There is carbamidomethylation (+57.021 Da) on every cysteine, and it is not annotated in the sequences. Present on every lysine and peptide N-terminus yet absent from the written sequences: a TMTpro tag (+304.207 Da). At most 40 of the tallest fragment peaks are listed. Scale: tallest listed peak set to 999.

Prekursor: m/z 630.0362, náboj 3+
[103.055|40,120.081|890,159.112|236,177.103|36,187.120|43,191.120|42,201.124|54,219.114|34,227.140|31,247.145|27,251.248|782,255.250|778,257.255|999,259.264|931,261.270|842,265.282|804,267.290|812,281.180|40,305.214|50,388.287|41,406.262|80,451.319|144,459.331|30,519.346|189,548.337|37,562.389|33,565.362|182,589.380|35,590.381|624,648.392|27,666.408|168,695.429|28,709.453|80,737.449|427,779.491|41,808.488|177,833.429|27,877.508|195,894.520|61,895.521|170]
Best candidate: TLAFASVDLTNK
Confidence: 0.99
Close rivals: n/a
Chemical formula: C73[13C]14H144N16[15N]4O25
Monoisotopic mass: 1887.0963 Da
Precursor mass error: -5.0 ppm
Backbone bonds with an ion: 11 of 11
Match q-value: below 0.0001
Neutral mass: 1887.087 Da
What each peak is:
  120.08 imm(F)
  590.38 b3
  737.45 b4
  877.51 b6-H2O
  519.35 b2
  565.36 y2
  808.49 b5
  895.52 b6
  666.41 y3
  451.32 y1
  406.26 b1
  709.45 a4
  894.52 y5
  305.21 intact tag
  779.49 y4
  548.34 y2-NH3
  562.39 a3
  648.39 y3-H2O

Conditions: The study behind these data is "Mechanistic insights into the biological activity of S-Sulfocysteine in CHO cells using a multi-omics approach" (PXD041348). Sample from Cricetulus griseus. Experimental condition: run type: fraction series; strain: CHO-K1 GS; material: cells; extract: tryptic peptides, high pH reversed-phase fraction; fraction: fraction 4. For digestion, trypsin was used. Acquisition was done on timsTOF Pro.